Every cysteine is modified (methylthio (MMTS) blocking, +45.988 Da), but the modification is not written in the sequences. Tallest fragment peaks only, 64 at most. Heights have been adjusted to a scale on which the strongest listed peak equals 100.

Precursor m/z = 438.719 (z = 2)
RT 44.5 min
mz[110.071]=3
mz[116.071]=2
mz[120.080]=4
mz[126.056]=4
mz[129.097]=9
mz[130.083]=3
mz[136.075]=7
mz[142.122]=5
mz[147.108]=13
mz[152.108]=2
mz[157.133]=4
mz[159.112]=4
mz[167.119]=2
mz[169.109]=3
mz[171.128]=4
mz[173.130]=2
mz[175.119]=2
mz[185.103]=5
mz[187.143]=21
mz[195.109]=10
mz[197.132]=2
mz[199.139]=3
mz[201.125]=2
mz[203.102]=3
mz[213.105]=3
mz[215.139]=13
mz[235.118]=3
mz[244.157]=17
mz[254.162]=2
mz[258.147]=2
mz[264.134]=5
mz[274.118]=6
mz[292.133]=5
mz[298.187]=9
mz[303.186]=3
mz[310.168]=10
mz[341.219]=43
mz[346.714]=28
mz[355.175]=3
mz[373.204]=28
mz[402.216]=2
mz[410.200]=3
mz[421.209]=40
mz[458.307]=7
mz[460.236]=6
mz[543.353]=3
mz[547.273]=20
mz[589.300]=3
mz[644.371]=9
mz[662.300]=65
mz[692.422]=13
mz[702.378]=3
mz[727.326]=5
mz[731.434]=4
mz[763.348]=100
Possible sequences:
* ITDSSPEK, 0.99
Molecular formula: C36H61N9O16 | Monoisotopic mass: 875.4236 Da | Backbone bonds with an ion: 5 of 7 | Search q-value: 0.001 | Specificity: one end was not made by the enzyme | Residues the ladder does not order: P6-K8
Assigned peaks:
* 763.348 = y7
* 662.300 = y6
* 373.204 = y3
* 187.143 = a2
* 547.273 = y5
* 215.139 = b2
* 460.236 = y4
* 197.132 = b2-18
* 258.147 = y2-18

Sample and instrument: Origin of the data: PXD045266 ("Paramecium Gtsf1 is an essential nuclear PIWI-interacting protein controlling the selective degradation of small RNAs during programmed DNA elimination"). The specimen is from Paramecium triaurelia. Sample details: strain: 51; material: whole cells; time: about 1.5 h before onset of autogamy; extract: anti-FLAG immunoprecipitation. Enzyme: trypsin. Tandem mass spectra were obtained on LTQ Orbitrap Elite.